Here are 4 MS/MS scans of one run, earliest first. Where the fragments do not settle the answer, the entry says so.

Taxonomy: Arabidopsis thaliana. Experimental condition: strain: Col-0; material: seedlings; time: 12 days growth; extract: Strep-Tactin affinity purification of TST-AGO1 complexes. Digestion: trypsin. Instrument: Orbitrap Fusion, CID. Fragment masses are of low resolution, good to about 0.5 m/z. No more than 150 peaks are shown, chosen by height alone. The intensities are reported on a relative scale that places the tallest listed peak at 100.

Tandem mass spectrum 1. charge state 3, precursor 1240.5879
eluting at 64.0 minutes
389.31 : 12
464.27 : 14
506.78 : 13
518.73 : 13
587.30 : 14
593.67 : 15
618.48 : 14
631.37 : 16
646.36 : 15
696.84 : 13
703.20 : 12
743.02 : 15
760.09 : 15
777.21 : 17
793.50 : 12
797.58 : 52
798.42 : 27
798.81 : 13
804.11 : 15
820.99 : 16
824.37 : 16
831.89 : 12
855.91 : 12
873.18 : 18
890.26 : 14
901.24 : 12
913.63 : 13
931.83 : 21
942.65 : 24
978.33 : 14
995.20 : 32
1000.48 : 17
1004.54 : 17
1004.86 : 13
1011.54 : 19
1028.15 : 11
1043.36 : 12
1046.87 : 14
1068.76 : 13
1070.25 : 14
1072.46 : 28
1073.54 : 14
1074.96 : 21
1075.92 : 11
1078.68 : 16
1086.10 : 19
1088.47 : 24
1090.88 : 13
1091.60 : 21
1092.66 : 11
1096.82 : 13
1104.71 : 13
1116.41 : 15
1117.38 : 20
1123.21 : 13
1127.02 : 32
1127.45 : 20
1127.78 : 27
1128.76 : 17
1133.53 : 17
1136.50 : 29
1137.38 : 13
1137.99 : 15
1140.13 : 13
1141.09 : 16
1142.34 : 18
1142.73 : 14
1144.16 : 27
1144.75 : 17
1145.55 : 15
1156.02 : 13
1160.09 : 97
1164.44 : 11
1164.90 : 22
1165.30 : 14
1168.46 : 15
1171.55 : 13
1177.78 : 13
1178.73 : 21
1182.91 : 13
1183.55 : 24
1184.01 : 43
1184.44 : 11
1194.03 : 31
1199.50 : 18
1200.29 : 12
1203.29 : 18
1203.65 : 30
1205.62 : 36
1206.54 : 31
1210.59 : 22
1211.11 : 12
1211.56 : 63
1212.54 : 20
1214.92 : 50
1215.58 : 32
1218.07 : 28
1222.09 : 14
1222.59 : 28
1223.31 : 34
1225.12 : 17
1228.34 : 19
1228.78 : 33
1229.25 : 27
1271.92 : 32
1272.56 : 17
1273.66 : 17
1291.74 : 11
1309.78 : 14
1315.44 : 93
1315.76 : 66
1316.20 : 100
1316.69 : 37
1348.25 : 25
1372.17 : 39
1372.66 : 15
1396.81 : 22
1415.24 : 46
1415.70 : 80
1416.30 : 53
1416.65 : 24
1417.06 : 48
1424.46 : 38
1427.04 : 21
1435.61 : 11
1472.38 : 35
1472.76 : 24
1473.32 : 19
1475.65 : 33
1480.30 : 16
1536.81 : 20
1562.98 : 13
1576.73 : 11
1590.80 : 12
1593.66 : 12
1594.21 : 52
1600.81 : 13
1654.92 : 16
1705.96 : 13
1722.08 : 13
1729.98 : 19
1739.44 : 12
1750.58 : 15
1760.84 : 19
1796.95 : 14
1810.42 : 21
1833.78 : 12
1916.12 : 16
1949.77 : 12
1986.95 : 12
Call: LESGFNELSISSGGGGGYGSGSGFGMISDVDPIN(deam)TKPK 0.50
Peak assignments: 777.21 is b7; 913.63 is y8; 1004.54 is y20^2; 1086.10 is y21^2; 1127.45 is y10; 1160.09 is y36^3; 1171.55 is y24^2; 1214.92 is y11; 1228.78 is y26^2; 1271.92 is y27^2; 1315.44 is y28^2; 1372.17 is y29^2; 1415.70 is y30^2; 1435.61 is b15; 1472.38 is y31^2; 1475.65 is b16-17; 1536.81 is y32^2; 1594.21 is y33^2

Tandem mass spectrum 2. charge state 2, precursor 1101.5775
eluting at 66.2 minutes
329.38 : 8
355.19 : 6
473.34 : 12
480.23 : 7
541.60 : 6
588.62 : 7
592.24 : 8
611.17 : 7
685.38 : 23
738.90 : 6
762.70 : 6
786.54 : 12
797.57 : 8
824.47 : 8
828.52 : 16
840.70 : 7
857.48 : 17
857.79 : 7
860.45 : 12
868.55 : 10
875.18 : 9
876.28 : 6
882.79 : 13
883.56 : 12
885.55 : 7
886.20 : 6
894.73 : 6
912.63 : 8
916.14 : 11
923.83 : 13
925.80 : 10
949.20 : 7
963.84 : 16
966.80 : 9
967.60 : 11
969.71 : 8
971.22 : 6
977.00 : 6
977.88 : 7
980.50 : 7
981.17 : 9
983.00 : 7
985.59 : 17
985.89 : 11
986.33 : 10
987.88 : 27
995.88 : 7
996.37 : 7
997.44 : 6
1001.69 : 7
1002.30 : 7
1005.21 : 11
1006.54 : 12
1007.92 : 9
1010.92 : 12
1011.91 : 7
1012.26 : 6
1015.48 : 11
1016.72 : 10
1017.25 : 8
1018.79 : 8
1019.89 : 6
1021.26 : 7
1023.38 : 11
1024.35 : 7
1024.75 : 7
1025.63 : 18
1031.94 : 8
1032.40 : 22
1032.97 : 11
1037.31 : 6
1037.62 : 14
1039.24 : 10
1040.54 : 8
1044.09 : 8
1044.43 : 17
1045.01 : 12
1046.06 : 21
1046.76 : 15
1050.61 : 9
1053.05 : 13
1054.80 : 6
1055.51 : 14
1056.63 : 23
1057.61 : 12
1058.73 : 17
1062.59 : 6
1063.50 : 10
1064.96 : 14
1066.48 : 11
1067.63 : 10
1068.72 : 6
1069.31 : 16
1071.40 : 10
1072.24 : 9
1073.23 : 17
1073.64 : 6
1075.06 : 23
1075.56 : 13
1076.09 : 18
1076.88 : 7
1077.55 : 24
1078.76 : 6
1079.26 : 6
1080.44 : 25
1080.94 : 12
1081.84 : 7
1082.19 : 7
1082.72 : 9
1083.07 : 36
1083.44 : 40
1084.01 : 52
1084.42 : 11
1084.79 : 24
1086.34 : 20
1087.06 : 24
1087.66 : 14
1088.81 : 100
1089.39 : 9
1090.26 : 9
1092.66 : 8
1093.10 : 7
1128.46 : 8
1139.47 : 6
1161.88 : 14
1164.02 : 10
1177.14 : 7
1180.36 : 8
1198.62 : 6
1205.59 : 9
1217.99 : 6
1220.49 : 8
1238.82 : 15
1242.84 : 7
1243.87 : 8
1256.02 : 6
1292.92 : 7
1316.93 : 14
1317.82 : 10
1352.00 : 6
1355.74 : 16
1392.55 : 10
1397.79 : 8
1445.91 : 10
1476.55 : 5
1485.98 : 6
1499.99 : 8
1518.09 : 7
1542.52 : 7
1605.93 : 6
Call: EIGQSLEEFLAQATPDKGLR 0.90
Mods: none | Error: +3.5 ppm | Matched intensity: 10% | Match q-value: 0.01
Peak assignments: 473.34 is y4; 685.38 is y6; 786.54 is y7; 857.48 is y8; 868.55 is b8-18; 985.59 is y9; 1015.48 is b9-18; 1056.63 is y10; 1057.61 is y10 13C; 1316.93 is y12; 1317.82 is y12 13C; 1445.91 is y13

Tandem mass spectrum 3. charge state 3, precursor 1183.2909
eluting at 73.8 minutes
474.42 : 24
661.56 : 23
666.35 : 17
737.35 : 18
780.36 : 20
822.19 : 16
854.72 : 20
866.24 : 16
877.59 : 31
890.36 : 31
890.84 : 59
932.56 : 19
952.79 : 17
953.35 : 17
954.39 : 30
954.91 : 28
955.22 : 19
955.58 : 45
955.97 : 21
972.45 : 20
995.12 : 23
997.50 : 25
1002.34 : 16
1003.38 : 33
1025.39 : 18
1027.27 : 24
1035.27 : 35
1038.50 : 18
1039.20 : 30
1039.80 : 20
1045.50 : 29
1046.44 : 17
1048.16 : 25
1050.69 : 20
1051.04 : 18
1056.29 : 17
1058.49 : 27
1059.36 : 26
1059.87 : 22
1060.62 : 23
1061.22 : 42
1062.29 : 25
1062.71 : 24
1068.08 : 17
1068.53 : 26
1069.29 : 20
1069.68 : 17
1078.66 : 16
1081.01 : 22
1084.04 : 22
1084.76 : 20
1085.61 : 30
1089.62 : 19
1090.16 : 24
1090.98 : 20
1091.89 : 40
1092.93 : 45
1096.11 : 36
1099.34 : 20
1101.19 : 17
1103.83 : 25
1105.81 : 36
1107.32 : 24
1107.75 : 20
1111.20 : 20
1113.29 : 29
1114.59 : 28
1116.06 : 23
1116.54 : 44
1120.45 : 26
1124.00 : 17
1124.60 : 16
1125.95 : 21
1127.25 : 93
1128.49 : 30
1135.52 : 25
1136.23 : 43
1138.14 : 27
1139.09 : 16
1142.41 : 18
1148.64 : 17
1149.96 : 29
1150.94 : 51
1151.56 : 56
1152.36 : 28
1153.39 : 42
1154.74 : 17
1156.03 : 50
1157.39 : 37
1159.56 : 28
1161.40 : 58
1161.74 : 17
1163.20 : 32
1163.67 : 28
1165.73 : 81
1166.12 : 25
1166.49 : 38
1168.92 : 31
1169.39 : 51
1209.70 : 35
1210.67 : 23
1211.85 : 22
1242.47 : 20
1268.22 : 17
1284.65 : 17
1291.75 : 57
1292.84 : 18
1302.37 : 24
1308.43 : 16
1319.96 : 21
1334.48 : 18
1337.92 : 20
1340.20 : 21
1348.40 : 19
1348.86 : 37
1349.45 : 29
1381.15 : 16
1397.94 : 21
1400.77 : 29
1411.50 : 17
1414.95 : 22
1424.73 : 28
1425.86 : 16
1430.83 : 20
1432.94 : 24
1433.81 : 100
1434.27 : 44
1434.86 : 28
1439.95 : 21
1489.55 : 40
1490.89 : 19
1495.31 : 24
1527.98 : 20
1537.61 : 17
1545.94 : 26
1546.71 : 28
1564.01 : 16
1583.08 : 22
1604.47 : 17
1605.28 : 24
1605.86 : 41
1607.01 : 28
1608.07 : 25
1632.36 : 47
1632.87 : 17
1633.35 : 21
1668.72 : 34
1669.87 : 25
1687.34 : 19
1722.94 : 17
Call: NVAGDIIGIIQESSEIKPTPFQPYTEVFGIQ(deam)R 0.25; NVAGDIIGIIQESSEIKPTPFQPYTEVFGIQR via the M+1 peak 0.25
A deamidated peptide is hard to tell from a heavier isotope of the unmodified one.
Peak assignments, taking the likeliest candidate: 474.42 is y4; 666.35 is b7-17; 954.91 is y16^2; 1105.81 is b21^2; 1163.20 is y20^2; 1291.75 is y22^2; 1348.40 is y23^2; 1414.95 is b26^2; 1489.55 is y26^2; 1632.36 is y29^2; 1687.34 is b31^2

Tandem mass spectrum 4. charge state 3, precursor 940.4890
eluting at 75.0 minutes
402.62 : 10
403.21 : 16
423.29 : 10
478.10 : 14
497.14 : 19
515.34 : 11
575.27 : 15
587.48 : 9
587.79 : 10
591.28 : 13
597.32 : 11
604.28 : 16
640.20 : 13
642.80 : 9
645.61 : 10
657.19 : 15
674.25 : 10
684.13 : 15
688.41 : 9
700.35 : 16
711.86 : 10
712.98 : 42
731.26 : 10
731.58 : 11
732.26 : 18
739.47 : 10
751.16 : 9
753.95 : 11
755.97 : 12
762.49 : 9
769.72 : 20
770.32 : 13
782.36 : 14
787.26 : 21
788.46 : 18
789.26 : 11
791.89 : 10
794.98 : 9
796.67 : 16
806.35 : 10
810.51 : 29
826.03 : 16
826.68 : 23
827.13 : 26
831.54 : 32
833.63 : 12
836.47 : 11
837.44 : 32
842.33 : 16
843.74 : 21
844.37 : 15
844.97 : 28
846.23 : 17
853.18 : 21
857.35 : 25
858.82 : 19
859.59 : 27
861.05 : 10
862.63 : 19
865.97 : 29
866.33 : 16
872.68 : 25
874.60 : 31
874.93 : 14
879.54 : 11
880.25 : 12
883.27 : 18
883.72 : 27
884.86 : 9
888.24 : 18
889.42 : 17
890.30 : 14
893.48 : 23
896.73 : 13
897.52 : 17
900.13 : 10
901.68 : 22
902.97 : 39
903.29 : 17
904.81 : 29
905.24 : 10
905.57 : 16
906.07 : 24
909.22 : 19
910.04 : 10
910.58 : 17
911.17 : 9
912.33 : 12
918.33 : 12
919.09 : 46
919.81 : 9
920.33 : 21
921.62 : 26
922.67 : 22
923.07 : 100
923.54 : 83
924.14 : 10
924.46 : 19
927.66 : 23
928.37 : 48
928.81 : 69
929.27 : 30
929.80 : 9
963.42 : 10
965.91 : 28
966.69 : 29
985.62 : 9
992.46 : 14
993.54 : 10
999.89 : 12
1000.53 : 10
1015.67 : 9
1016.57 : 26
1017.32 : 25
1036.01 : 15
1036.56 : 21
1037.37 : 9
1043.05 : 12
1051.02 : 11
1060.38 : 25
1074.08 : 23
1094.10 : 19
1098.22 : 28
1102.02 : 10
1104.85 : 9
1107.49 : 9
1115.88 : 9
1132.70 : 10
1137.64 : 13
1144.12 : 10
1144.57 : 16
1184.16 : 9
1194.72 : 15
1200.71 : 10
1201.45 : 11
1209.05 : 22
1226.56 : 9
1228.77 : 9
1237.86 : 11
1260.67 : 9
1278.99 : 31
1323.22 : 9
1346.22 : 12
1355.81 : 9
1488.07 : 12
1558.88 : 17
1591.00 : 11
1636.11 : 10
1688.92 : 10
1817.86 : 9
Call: NTGNDGGGSGGVVTTVLSMLLTGGSAIGGLR via the M+1 peak 0.55
Peak assignments: 515.34 is y5; 787.26 is y9 or b18^2; 853.18 is b19^2; 923.54 is y19^2; 1016.57 is b22^2; 1102.02 is y24^2; 1237.86 is b28^2; 1817.86 is b20